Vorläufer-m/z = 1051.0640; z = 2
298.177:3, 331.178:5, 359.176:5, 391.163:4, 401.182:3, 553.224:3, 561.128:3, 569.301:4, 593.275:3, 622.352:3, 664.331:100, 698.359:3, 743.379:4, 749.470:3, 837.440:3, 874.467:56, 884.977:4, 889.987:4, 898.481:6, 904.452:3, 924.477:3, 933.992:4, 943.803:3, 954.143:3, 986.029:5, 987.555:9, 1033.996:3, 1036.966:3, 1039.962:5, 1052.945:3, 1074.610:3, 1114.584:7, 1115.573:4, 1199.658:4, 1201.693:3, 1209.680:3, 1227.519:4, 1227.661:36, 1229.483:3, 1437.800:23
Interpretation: LLEGEESRISLPLPNFSSL
How sure: tentative
Neutral mass: 2100.113 Da
Fragment matches: 664.33: y6, 874.47: y8, 987.56: y9, 1114.58: b10, 1227.66: b11, 1437.80: b13, 898.48: b16^2, 298.18: internal SLP

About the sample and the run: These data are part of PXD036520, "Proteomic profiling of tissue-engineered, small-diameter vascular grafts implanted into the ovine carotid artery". Sample from Ovis aries. The proteins underwent trypsin digestion. Analysis was carried out on timsTOF Pro.